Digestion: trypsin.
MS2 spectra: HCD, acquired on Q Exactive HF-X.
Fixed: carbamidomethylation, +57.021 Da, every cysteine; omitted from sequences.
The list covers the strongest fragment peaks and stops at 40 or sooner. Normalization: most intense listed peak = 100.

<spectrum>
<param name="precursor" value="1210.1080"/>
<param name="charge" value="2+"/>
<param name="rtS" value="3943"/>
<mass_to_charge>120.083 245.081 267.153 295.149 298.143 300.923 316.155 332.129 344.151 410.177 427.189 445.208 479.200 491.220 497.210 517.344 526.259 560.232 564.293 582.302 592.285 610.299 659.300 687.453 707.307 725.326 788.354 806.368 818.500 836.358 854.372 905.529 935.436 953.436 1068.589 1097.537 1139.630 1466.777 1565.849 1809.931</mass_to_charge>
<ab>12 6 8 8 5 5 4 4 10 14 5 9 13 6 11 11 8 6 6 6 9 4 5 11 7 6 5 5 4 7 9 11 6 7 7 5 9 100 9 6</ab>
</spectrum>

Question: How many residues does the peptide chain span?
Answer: 22 residues in total.

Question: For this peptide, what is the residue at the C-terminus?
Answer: Lysine (K)

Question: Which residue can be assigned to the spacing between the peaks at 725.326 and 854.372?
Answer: For a gap of 129.046, the match is glutamate (E), with residue mass 129.043.

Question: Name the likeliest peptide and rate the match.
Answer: FFDSIDEVPTEAYSMGIGSILK
Confidence: 99%

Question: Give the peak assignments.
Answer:
* 120.083 = Imm-F
* 245.081 = DE internal
* 267.153 = a2
* 295.149 = b2
* 298.143 = DSI-H2O internal
* 316.155 = DSI internal
* 344.151 = DEV internal
* 410.177 = b3
* 479.200 = b4-H2O
* 497.210 = b4
* 517.344 = y5
* 582.302 = a5
* 592.285 = b5-H2O
* 610.299 = b5
* 687.453 = y7
* 707.307 = b6-H2O
* 725.326 = b6
* 818.500 = y8
* 836.358 = b7-H2O
* 854.372 = b7
* 905.529 = y9
* 935.436 = b8-H2O
* 953.436 = b8
* 1068.589 = y10
* 1139.630 = y11
* 1466.777 = y14
* 1565.849 = y15
* 1809.931 = y17

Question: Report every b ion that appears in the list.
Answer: b2, b3, b4, b5, b6, b7 and b8.

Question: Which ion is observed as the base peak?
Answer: The peak at m/z 1466.777 comes from y14, that is, the last 14 residues (PTEAYSMGIGSILK), charge 1+.